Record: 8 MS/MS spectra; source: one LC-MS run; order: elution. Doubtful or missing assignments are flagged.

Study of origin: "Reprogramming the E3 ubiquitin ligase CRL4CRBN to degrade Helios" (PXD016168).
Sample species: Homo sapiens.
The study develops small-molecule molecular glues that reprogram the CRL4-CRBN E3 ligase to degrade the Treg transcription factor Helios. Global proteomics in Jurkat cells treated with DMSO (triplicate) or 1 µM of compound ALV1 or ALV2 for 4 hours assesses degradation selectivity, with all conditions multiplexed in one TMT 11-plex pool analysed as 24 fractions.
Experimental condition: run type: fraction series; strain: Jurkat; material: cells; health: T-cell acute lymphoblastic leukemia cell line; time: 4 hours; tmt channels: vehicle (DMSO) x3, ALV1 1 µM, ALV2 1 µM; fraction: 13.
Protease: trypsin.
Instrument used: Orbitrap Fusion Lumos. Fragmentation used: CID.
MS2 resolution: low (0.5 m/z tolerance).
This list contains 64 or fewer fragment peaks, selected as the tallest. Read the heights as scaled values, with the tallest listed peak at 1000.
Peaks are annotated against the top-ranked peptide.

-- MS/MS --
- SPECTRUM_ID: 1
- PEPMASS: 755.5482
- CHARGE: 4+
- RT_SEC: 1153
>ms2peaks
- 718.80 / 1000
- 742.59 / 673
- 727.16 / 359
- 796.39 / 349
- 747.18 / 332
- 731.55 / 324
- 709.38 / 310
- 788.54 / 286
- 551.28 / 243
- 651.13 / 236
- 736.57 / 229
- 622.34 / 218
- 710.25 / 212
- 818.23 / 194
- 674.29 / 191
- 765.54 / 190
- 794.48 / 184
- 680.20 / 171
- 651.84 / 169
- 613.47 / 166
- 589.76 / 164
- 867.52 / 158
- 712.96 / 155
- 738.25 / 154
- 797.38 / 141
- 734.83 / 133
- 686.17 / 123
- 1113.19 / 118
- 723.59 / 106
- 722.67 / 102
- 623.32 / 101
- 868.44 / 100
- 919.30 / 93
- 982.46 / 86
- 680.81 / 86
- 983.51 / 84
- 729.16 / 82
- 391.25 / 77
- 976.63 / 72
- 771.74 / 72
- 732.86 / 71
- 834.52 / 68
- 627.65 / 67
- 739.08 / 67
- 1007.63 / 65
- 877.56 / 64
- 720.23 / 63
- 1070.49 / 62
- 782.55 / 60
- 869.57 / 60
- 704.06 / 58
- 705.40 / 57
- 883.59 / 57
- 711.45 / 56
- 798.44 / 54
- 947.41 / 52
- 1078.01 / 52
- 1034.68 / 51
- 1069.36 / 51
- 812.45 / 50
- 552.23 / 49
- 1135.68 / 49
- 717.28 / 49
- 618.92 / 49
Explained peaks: 391.25 -> y3 +SER, 551.28 -> y4 +C(cam), 622.34 -> y5 +A, 709.38 -> y6 +S, 796.39 -> y7 +S, 867.52 -> y8 +A, 982.46 -> y9 +D, 765.54 -> b4, 680.20 -> b15^3+, 731.55 -> prec-H3PO4^4+, 552.23 -> y4 13C, 623.32 -> y5 13C, 797.38 -> y7 13C, 868.44 -> y8 13C
ID: (tmt)-RYESYGMHSDDDANS(ph)DASSAC(cam)SER
Confidence: very weak
Other contenders: (tmt)-RYESYGMHS(ph)DDDANSDASSAC(cam)SER (very weak); (tmt)-RYES(ph)YGMHSDDDANSDASSAC(cam)SER (very weak)
Positional isomers that this scan does not fully resolve.

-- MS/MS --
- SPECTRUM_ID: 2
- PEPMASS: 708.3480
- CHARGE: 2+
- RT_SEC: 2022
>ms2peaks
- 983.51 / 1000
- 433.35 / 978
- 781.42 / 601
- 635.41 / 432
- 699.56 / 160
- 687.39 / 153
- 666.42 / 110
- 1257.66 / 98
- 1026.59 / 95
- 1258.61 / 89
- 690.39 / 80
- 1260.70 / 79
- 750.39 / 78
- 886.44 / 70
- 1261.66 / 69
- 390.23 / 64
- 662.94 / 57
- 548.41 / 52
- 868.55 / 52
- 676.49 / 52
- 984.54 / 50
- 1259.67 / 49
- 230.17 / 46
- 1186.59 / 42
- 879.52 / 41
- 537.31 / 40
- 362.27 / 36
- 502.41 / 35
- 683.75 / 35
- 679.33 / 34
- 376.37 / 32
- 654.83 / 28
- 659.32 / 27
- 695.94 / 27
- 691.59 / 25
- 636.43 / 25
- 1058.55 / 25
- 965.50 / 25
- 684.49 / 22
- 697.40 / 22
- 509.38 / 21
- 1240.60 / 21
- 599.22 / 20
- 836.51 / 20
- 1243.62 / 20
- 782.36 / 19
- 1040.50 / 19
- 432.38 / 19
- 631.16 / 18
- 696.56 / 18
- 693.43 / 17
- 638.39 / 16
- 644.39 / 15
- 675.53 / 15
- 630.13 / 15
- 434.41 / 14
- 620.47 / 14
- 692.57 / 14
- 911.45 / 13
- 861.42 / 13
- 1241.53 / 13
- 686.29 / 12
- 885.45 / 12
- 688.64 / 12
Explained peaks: 376.37 -> y1 +K(tmt), 433.35 -> y2 +G, 548.41 -> y3 +N(deam), 635.41 -> y4 +S, 750.39 -> y5 +D, 879.52 -> y6 +E, 1026.59 -> y7 +F, 390.23 -> b1 +(tmt)-C(cam), 537.31 -> b2 +F, 666.42 -> b3 +E, 781.42 -> b4 +D, 868.55 -> b5 +S, 983.51 -> b6 +N(deam), 1040.50 -> b7 +G, 965.50 -> b6-H2O, 362.27 -> a1, 509.38 -> a2, 699.56 -> prec-H2O^2+, 434.41 -> y2 13C, 636.43 -> y4 13C, 782.36 -> b4 13C, 984.54 -> b6 13C
ID: (tmt)-C(cam)FEDSN(deam)GK(tmt)
Confidence: very strong

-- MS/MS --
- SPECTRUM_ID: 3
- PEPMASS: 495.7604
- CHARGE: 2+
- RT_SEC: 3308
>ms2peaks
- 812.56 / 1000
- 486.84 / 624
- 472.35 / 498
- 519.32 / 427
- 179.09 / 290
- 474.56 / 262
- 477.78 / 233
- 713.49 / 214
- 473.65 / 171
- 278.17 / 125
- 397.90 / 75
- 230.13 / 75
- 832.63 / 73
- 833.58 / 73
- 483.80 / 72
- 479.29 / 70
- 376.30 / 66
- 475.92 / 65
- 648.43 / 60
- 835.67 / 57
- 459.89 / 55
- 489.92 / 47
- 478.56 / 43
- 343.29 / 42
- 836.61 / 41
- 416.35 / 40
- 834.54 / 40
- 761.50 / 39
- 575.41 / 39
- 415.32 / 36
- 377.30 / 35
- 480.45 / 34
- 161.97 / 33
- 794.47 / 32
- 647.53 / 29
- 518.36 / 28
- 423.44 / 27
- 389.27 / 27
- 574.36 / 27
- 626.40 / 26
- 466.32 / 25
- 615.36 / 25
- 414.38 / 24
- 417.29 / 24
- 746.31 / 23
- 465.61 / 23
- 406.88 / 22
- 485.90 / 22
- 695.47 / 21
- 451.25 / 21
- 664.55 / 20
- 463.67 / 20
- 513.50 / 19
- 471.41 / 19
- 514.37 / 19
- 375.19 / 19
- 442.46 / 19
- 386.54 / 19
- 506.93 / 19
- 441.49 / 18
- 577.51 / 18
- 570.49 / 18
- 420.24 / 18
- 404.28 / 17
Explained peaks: 179.09 -> y1 +C(cam), 278.17 -> y2 +V, 519.32 -> y5 +PGS, 343.29 -> b1 +(tmt)-L, 472.35 -> b2 +E, 626.40 -> b4 +PG, 713.49 -> b5 +S, 812.56 -> b6 +V, 695.47 -> b5-H2O, 794.47 -> b6-H2O, 486.84 -> prec-H2O^2+
ID: (tmt)-LEPGSVC(cam)
Confidence: strong

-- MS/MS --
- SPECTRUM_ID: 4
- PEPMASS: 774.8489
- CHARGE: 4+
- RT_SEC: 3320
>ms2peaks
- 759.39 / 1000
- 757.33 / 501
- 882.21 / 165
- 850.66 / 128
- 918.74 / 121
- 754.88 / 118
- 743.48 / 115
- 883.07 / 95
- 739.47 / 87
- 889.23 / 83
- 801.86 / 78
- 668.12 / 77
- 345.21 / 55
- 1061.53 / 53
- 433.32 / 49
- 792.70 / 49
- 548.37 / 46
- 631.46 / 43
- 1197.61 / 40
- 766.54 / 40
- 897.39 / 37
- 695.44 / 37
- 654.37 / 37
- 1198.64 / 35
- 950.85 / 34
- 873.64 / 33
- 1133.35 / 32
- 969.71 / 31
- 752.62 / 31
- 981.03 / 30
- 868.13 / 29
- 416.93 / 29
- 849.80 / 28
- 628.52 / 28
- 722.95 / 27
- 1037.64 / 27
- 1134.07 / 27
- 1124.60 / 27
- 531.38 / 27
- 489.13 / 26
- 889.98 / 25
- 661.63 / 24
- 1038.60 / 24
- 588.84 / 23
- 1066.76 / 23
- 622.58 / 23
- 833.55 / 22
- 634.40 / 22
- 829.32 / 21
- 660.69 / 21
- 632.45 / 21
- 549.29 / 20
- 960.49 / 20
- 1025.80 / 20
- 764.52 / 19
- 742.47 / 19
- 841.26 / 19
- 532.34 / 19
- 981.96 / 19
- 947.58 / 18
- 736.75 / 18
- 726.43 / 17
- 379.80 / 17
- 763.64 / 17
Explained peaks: 433.32 -> y2 +GK(tmt), 548.37 -> y3 +D, 695.44 -> y4 +M(ox), 833.55 -> y13^2+, 882.21 -> y14^2+ +P, 345.21 -> b1 +(tmt)-N(deam), 1037.64 -> b7, 1197.61 -> b8 +C(cam), 889.23 -> b13^2+, 850.66 -> b20^3+, 549.29 -> y3 13C, 1198.64 -> b8 13C
ID: (tmt)-N(deam)NFTC(cam)VAC(cam)HPTEDC(cam)IASGHM(ox)DGK(tmt)
Confidence: moderate
Other contenders: (tmt)-NN(deam)FTC(cam)VAC(cam)HPTEDC(cam)IASGHM(ox)DGK(tmt) (very weak)
Positional isomers that this scan does not fully resolve.

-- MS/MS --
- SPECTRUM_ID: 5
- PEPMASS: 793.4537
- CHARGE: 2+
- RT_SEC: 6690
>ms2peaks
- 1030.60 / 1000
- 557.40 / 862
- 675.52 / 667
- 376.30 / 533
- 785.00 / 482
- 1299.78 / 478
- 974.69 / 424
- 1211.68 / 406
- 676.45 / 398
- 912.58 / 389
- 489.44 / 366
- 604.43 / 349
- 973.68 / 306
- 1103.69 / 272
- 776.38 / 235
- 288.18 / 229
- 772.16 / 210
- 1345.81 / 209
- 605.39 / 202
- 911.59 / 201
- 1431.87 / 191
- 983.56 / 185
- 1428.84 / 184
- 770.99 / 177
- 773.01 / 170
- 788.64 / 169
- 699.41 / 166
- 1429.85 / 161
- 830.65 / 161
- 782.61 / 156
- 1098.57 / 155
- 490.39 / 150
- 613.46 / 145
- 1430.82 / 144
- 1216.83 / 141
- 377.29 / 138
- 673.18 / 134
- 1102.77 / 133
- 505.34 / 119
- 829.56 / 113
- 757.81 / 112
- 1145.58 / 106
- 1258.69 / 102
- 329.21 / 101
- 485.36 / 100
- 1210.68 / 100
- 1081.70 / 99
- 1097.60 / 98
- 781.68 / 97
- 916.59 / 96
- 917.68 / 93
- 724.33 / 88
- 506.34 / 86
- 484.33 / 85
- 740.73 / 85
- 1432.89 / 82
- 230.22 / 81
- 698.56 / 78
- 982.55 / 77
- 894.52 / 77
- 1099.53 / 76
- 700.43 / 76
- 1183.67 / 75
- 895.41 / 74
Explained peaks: 376.30 -> y1 +K(tmt), 489.44 -> y2 +L, 604.43 -> y3 +D, 675.52 -> y4 +A, 788.64 -> y5 +I, 916.59 -> y6 +Q, 973.68 -> y7 +G, 1102.77 -> y8 +E, 673.18 -> y10^2+ +EL, 484.33 -> b4, 613.46 -> b5 +E, 911.59 -> b8 +GQI, 982.55 -> b9 +A, 1097.60 -> b10 +D, 1210.68 -> b11 +L, 894.52 -> b8-NH3, 377.29 -> y1 13C, 490.39 -> y2 13C
ID: LQELEGQIADLK(tmt)
Confidence: very strong

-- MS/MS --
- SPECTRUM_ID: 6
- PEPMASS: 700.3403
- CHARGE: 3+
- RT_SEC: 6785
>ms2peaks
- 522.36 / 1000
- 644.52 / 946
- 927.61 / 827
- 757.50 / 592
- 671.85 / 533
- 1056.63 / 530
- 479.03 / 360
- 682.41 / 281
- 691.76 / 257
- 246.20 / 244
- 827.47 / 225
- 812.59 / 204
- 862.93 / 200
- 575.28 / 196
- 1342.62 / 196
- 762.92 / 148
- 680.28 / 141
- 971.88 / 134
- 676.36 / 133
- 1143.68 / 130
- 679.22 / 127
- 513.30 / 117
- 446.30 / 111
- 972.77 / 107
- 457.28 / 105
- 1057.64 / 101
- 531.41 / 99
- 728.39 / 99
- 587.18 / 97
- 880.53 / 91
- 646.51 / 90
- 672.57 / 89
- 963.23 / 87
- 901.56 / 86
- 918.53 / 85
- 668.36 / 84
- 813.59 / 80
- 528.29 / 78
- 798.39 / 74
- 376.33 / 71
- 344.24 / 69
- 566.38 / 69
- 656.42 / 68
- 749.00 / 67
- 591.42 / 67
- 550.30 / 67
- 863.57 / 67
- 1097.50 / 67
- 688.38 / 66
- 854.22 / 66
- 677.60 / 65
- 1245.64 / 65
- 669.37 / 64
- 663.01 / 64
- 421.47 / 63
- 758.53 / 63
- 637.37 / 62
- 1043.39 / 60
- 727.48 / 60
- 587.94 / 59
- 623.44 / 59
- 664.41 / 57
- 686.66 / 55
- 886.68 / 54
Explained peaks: 246.20 -> y2 +AR, 446.30 -> y4 +AE, 575.28 -> y5 +E, 646.51 -> y6 +A, 880.53 -> y8 +D(-h2o)H, 1043.39 -> y9 +Y, 522.36 -> y9^2+, 1245.64 -> y11 +SD, 623.44 -> y11^2+, 1342.62 -> y12 +P, 671.85 -> y12^2+, 728.39 -> y13^2+ +L, 531.41 -> b2 +(tmt)-DW, 644.52 -> b3 +I, 757.50 -> b4 +L, 1056.63 -> b7 +PSD, 727.48 -> b10^2+ +YD(-h2o)H, 762.92 -> b11^2+ +A, 827.47 -> b12^2+ +E, 862.93 -> b13^2+ +A, 927.61 -> b14^2+ +E, 963.23 -> b15^2+ +A, 663.01 -> y12-H2O^2+, 918.53 -> b14-H2O^2+, 513.30 -> b2-H2O or y9-H2O^2+, 758.53 -> b4 13C, 1057.64 -> b7 13C
ID: (tmt)-DWILPSDYD(-h2o)HAEAEAR
Confidence: strong

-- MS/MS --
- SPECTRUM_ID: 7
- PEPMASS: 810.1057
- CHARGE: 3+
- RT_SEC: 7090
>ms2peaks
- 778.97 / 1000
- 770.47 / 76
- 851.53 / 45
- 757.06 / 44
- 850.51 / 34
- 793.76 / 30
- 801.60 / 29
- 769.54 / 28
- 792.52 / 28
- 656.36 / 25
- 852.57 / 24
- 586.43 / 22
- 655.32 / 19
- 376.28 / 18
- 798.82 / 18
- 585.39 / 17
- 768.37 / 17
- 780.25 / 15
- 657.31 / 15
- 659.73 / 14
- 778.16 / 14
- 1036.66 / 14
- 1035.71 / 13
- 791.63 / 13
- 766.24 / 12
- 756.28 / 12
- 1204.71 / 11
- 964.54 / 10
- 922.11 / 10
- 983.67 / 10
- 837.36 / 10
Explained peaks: 586.43 -> b3 +(tmt)-QID
ID: (tmt)-QIDGIGSGVNFQLNN(deam)QHK(tmt)
Confidence: very weak
Other contenders: (tmt)-QIDGIGSGVN(deam)FQLNNQHK(tmt) (very weak); (tmt)-QIDGIGSGVNFQLN(deam)NQHK(tmt) (very weak); (tmt)-QIDGIGSGVNFQLNNQ(deam)HK(tmt) (very weak)
Positional isomers that this scan does not fully resolve.

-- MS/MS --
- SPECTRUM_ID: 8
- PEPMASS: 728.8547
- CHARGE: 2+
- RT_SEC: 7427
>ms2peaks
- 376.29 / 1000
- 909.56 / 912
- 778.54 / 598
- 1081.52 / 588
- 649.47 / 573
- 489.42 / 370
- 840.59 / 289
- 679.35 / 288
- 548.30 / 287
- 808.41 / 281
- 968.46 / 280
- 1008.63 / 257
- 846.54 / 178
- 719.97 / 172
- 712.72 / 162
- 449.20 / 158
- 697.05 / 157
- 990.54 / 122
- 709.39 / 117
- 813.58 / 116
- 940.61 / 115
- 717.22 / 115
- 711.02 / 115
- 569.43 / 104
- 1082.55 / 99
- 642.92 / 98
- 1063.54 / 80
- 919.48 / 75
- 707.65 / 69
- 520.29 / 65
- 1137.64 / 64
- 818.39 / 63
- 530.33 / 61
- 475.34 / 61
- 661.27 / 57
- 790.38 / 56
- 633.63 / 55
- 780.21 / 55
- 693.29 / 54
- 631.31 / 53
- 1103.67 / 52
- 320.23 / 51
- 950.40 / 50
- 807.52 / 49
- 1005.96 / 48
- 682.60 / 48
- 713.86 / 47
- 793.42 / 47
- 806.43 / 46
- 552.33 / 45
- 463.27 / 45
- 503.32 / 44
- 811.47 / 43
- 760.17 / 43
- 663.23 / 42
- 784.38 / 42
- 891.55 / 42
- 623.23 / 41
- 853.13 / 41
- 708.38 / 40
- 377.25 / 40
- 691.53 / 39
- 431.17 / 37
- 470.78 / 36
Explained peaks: 376.29 -> y1 +K(tmt), 489.42 -> y2 +I, 649.47 -> y3 +C(cam), 778.54 -> y4 +E, 909.56 -> y5 +M, 1008.63 -> y6 +V, 1137.64 -> y7 +E, 569.43 -> y7^2+, 642.92 -> y8^2+ +F, 320.23 -> b3 +DGF, 449.20 -> b4 +E, 548.30 -> b5 +V, 679.35 -> b6 +M, 808.41 -> b7 +E, 968.46 -> b8 +C(cam), 1081.52 -> b9 +I, 891.55 -> y5-H2O, 990.54 -> y6-H2O, 431.17 -> b4-H2O, 530.33 -> b5-H2O, 661.27 -> b6-H2O, 790.38 -> b7-H2O, 950.40 -> b8-H2O, 1063.54 -> b9-H2O, 520.29 -> a5, 719.97 -> prec-H2O^2+, 377.25 -> y1 13C, 1082.55 -> b9 13C
ID: DGFEVMEC(cam)IK(tmt)
Confidence: very strong